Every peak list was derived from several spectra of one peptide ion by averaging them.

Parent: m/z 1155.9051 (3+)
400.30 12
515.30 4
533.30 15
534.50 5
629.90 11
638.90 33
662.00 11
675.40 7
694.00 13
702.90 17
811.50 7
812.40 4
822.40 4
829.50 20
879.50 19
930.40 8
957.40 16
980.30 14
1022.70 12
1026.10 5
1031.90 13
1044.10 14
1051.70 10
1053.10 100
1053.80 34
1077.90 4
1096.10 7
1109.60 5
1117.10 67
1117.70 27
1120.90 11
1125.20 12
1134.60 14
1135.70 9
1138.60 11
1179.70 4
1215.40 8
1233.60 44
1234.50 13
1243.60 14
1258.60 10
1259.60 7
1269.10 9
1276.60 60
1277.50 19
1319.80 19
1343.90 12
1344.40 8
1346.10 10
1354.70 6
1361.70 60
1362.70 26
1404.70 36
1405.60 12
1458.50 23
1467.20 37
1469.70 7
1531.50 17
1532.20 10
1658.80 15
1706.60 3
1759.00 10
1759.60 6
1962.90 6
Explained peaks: 400.30 -> y3 +PQR | 675.40 -> y5 +M(+15.99)Q | 822.40 -> y6 +F | 879.50 -> y7 +G | 1051.70 -> y9 +AT | 1179.70 -> y10 +Q | 1276.60 -> y11 +P | 638.90 -> y11++ | 1404.70 -> y12 +Q | 702.90 -> y12++ | 1053.10 -> y19++ | 1117.10 -> y20++ +Q | 1269.10 -> y23++ +GFV | 1354.70 -> y25++ +AT | 1467.20 -> y27++ +PQ | 1531.50 -> y28++ +Q | 533.30 -> b5 | 930.40 -> b9 | 1134.60 -> b11 +GF | 1233.60 -> b12 +V | 1361.70 -> b13 +Q | 1759.00 -> b17 | 1962.90 -> b19 +GF | 1031.90 -> b20++ +V | 1243.60 -> b24++ | 1469.70 -> b28++ | 1258.60 -> y11-H2O | 1044.10 -> y19-H2O++ | 515.30 -> b5-H2O | 811.50 -> b8-H2O | 1022.70 -> b20-H2O++ | 829.50 -> b8 or b16++ | 1135.70 -> b11 isotope | 1234.50 -> b12 isotope | 1277.50 -> y11 isotope | 1362.70 -> b13 isotope | 1405.60 -> y12 isotope
Best hit: TGFVQPQATGFVQPQATGFVQPQATGFM(+15.99)QPQR - 0.99
Modified residues: oxidation on M28; Formula: C155H233N43O46S; Calculated mass: 3464.6936 Da; Backbone bonds with an ion: 19 of 31

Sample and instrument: Sampled organism(s): Schizosaccharomyces pombe. Fragment ions were generated by CID. MS2 resolution: low (0.5 m/z tolerance).